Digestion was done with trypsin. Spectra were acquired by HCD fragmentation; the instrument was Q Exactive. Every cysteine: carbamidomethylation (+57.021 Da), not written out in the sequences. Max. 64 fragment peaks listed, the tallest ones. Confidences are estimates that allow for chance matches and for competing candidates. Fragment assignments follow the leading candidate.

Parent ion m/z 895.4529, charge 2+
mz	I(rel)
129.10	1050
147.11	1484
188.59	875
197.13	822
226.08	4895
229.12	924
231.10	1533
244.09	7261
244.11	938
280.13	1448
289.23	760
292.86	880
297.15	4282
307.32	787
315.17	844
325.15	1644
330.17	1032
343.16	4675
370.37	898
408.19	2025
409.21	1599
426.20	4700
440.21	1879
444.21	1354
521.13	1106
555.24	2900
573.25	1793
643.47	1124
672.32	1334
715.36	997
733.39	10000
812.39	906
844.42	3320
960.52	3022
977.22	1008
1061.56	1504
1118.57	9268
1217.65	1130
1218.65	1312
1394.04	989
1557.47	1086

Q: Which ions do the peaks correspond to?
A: 129.10 -> y1-H2O, 147.11 -> y1, 226.08 -> b2-H2O, 229.12 -> int EV, 231.10 -> int TE, 244.09 -> b2, 315.17 -> a3, 325.15 -> b3-H2O, 330.17 -> int VTE, 343.16 -> b3, 409.21 -> y3, 426.20 -> b4-H2O, 440.21 -> int PVQD, 444.21 -> b4, 555.24 -> b5-H2O, 573.25 -> b5, 672.32 -> b6, 715.36 -> y13-H2O++, 733.39 -> y6, 812.39 -> b8-H2O, 844.42 -> y7-NH3, 960.52 -> y8, 1061.56 -> y9, 1118.57 -> y10, 1217.65 -> y11, 1218.65 -> y11 M+1

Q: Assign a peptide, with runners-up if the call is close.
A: ENVTEVGTVQPVQDFK
Confidence: 99%